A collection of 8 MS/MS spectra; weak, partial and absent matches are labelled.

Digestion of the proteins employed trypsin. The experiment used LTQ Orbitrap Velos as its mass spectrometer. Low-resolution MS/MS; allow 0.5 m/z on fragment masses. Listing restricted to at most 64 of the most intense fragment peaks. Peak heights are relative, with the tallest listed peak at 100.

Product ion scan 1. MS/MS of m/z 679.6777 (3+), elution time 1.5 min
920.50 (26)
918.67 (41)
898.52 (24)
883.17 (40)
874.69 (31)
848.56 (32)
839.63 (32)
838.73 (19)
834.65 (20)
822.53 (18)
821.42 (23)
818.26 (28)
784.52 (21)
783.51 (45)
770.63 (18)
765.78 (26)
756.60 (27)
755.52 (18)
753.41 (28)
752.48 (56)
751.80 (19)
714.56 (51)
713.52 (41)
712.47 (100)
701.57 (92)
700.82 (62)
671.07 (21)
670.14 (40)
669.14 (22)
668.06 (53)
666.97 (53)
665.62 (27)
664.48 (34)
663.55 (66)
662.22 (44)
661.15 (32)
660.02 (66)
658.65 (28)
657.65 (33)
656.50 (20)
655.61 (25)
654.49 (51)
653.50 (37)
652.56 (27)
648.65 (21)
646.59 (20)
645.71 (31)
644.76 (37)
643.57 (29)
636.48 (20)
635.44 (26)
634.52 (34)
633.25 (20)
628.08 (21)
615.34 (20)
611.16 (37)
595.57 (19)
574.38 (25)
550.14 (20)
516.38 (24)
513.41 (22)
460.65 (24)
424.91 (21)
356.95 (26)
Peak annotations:
y4: 516.38
y5: 615.34
y6: 712.47
y6²⁺: 356.95
y7: 783.51
y8: 898.52
y12²⁺: 643.57
b5: 653.50
b6: 752.48
b7: 839.63
b9²⁺: 513.41
b11²⁺: 628.08
b12²⁺: 663.55
b15²⁺: 818.26
b16²⁺: 874.69
b7-H2O: 821.42
b8-H2O: 920.50
y6 M+1: 713.52
b6 M+1: 753.41
y7 M+1: 784.52
Top candidate: [Acetyl]-YFQTAVSVSNDAPVLLDR
Confidence: 75%
Neutral mass: 2036.011 Da

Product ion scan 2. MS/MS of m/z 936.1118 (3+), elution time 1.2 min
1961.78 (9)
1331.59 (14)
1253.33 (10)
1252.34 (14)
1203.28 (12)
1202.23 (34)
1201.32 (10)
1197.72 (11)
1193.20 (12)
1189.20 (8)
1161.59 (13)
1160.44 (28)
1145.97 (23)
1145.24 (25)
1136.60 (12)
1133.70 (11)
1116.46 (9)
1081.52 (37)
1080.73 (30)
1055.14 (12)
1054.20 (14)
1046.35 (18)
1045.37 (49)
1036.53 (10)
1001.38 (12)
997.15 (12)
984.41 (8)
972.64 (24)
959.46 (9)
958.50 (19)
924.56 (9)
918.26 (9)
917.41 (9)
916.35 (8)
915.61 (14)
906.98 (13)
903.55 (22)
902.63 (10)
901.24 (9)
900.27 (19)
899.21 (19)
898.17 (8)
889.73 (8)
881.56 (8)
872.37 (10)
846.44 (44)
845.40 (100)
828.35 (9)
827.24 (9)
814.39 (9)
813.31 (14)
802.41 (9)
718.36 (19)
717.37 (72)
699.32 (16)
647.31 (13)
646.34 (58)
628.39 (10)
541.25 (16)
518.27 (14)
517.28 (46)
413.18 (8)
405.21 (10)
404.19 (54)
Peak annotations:
y3: 404.19
y4: 517.28
y5: 646.34
y6: 717.37
y7: 845.40
y8: 958.50
y10: 1160.44
y14²⁺: 802.41
y16²⁺: 903.55
y21²⁺: 1133.70
y22²⁺: 1197.72
b4: 413.18
b5: 541.25
b7: 699.32
b8: 813.31
b9: 900.27
b10: 1001.38
b11: 1116.46
b13: 1331.59
b17²⁺: 881.56
b19: 1961.78
b22²⁺: 1145.97
b23²⁺: 1202.23
b10-NH3: 984.41
b19-H2O²⁺: 972.64
b20-H2O²⁺: 1036.53
b22-H2O²⁺: 1136.60
b23-H2O²⁺: 1193.20
b6 or y5-H2O: 628.39
a9 or b17-H2O²⁺: 872.37
y9 or b20²⁺: 1045.37
y3 M+1: 405.21
y4 M+1: 518.27
y5 M+1: 647.31
y6 M+1: 718.36
b8 M+1: 814.39
y7 M+1: 846.44
b9 M+1: 901.24
y8 M+1: 959.46
y10 M+1: 1161.59
Top candidate: ELAVQSANSTN[Deamidated]SQSDLDSIQAEITQR
Confidence: 60%
Other possibilities: ELAVQSAN[Deamidated]STNSQSDLDSIQAEITQR, probability 30%; ELAVQSANSTNSQ[Deamidated]SDLDSIQAEITQR, probability 5%
The peaks do not settle the modification site.
Neutral mass: 2805.314 Da

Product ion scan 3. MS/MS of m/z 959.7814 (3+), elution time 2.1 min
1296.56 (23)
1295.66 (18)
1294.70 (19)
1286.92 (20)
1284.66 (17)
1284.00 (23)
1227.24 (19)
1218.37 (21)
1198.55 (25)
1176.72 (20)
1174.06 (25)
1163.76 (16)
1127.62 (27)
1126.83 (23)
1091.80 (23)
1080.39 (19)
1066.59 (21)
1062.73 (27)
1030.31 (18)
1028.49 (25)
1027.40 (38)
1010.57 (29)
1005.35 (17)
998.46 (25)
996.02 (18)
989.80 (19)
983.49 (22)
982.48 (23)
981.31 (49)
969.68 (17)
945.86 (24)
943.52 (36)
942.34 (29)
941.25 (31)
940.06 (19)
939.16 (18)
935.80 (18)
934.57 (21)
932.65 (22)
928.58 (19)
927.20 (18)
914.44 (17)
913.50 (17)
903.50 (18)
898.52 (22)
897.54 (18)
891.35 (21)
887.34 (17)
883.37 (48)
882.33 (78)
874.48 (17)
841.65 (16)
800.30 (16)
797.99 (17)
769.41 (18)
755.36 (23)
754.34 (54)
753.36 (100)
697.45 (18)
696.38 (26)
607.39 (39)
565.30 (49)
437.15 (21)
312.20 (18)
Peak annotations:
y3: 437.15
y4: 565.30
y5: 696.38
y6: 753.36
y7: 882.33
y8: 981.31
y9: 1080.39
y15²⁺: 897.54
y17²⁺: 969.68
y20²⁺: 1126.83
y21²⁺: 1176.72
y22²⁺: 1227.24
y23²⁺: 1284.00
b3: 312.20
b10: 1027.40
b21²⁺: 1091.80
b24²⁺: 1294.70
b6-H2O: 607.39
b18-H2O²⁺: 940.06
y8 M+1: 982.48
b10 M+1: 1028.49
Top candidate: [Delta:H(2)C(2)]-EGVITVEEGSGLENELDVVEGMQFDR
Confidence: 90%
Matched intensity: 41%
Neutral mass: 2876.322 Da

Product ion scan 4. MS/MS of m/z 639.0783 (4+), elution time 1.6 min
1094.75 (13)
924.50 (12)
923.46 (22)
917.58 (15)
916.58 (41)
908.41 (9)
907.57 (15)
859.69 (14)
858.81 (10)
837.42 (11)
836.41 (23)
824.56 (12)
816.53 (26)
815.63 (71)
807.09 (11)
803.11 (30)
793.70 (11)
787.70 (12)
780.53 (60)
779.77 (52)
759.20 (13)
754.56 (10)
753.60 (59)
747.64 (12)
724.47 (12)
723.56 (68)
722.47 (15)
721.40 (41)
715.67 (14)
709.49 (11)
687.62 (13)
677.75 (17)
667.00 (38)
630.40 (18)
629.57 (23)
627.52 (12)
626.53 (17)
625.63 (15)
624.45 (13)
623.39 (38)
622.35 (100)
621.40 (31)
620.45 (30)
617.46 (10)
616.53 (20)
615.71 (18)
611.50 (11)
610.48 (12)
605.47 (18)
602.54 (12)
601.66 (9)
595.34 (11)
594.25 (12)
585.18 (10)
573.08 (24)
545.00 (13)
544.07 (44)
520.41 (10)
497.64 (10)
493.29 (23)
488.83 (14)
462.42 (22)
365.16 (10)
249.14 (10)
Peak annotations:
y3: 365.16
y4: 493.29
y5: 622.35
y6: 721.40
y7: 836.41
y8: 923.46
y8²⁺: 462.42
b11²⁺: 667.00
b12²⁺: 723.56
b13²⁺: 779.77
b14²⁺: 815.63
b16²⁺: 916.58
b19²⁺: 1094.75
b16-H2O²⁺: 907.57
a2: 249.14
y5 M+1: 623.39
y6 M+1: 722.47
y7 M+1: 837.42
y8 M+1: 924.50
Top candidate: YLNLLDYSHNVLLASDVEQFAK with an M+1 precursor
Confidence: 98%
Molecular formula: C117H178N28O36
Matched intensity: 44%
Neutral mass: 2552.284 Da (M+1 peak)

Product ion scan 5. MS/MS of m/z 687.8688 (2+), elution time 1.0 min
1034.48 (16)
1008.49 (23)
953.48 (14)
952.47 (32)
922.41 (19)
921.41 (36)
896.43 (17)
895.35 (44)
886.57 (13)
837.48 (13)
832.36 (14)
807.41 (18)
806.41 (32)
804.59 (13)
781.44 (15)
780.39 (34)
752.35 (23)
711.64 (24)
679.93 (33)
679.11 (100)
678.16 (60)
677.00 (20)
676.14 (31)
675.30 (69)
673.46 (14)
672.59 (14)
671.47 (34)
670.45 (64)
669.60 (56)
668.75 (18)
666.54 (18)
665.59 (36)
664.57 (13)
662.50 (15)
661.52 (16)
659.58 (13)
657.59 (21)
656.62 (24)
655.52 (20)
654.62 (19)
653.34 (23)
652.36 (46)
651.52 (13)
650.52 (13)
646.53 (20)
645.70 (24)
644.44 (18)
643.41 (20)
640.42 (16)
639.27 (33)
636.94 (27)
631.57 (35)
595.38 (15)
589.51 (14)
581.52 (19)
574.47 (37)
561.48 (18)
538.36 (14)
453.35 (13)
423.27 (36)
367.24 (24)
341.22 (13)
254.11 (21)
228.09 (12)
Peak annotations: none made
Top candidate: none found
Neutral mass: 1373.723 Da

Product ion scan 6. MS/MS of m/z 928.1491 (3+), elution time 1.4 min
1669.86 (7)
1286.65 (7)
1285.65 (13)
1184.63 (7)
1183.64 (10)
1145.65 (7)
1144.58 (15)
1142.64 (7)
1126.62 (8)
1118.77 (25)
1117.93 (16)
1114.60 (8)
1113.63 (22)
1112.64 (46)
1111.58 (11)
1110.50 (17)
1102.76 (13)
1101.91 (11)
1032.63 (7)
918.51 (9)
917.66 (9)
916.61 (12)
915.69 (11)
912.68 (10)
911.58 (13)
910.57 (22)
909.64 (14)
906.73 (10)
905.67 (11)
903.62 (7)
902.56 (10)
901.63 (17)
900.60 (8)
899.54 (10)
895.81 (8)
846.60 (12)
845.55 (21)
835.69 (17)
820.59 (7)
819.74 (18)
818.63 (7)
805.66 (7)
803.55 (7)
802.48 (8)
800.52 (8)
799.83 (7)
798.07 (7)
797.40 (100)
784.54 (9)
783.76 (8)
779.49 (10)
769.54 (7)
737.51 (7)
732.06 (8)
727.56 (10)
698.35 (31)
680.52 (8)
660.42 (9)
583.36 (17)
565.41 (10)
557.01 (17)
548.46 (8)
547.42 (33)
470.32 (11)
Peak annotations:
y5: 547.42
y6: 660.42
y8: 845.55
y9: 916.61
y11: 1144.58
y18²⁺: 905.67
b8: 802.48
b9: 901.63
b13: 1285.65
b15²⁺: 727.56
b17²⁺: 819.74
y9-NH3: 899.54
y11-H2O: 1126.62
y16-H2O²⁺ or y16-NH3²⁺: 797.40
y5 M+1: 548.46
y8 M+1: 846.60
b9 M+1: 902.56
y11 M+1: 1145.65
b13 M+1: 1286.65
Top candidate: FAGDLGQLVAAQNPALAQ[Deamidated]VAGQIPSDTK with an M+1 precursor
Confidence: 65%
Other possibilities: FAGDLGQLVAAQNPALAQVAGQ[Deamidated]IPSDTK with an M+1 precursor, probability 20%
Neutral mass: 2781.425 Da (M+1 peak)

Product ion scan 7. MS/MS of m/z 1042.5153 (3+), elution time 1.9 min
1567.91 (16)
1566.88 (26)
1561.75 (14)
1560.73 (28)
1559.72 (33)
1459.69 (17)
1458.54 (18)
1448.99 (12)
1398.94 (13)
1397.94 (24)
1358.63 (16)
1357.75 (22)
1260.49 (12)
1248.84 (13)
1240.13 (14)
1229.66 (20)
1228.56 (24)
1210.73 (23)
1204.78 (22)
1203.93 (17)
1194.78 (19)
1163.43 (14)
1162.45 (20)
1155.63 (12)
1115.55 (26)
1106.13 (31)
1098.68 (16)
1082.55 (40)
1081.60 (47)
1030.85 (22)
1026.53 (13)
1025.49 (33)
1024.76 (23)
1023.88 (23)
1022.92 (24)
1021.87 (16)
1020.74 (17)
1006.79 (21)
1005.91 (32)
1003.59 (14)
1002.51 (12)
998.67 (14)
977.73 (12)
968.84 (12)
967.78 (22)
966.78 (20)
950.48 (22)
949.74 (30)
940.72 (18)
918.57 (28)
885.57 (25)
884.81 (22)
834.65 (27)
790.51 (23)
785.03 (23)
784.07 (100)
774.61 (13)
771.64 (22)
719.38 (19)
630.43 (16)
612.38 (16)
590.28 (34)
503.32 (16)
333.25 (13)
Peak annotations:
y3: 333.25
y5: 503.32
y6: 590.28
y7: 719.38
y8: 790.51
y9: 918.57
y10: 1081.60
y11: 1194.78
y14: 1566.88
y14²⁺: 784.07
y15²⁺: 834.65
y17²⁺: 949.74
y18²⁺: 1005.91
y22²⁺: 1248.84
b6: 630.43
b9: 1002.51
b10: 1115.55
b11: 1228.56
b12: 1357.75
b14: 1559.72
b17²⁺: 966.78
b18²⁺: 1022.92
b6-H2O: 612.38
b11-H2O: 1210.73
b14-H2O²⁺: 771.64
y10 M+1: 1082.55
b11 M+1: 1229.66
b12 M+1: 1358.63
b14 M+1: 1560.73
y14 M+1: 1567.91
Top candidate: ELGSNEPFQLLETTPQFIYQAQ[Deamidated]SGLTGR
Confidence: 98%
Molecular formula: C139H213N35O47
Matched intensity: 56%
Neutral mass: 3124.524 Da

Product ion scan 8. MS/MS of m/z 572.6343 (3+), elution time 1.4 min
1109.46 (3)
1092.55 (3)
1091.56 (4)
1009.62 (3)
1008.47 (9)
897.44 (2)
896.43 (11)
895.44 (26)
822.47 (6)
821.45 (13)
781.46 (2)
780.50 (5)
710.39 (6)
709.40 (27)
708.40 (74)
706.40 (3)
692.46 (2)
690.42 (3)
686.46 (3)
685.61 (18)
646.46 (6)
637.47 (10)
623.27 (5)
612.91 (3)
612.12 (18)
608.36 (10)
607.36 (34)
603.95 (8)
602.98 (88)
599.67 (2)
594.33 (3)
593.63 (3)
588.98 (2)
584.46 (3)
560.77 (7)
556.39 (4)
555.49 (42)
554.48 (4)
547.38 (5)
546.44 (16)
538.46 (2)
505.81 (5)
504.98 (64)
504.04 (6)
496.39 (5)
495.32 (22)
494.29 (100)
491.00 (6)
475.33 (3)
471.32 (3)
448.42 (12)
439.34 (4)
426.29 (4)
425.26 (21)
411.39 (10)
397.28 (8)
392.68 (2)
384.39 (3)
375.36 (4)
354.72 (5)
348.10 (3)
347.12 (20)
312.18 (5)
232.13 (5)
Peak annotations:
y2: 232.13
y3: 347.12
y4: 494.29
y5: 607.36
y6: 708.40
y6²⁺: 354.72
y7: 821.45
y7²⁺: 411.39
y8²⁺: 475.33
y12²⁺: 646.46
b3: 312.18
b4: 425.26
b6: 623.27
b8²⁺: 384.39
b9: 895.44
b9²⁺: 448.42
b10: 1008.47
b10²⁺: 504.98
b11²⁺: 555.49
b12²⁺: 612.12
b13²⁺: 685.61
y6-H2O: 690.42
y12-H2O²⁺: 637.47
b7-H2O: 692.46
b11-H2O: 1091.56
b11-H2O²⁺: 546.44
b12-H2O²⁺: 602.98
a4: 397.28
b4 M+1: 426.29
y4 M+1: 495.32
y5 M+1: 608.36
y6 M+1: 709.40
y7 M+1: 822.47
b9 M+1: 896.43
b10 M+1: 1009.62
Top candidate: [Delta:H(2)C(2)]-LGDLPTSGQITLFDGR
Confidence: 80%
Neutral mass: 1714.881 Da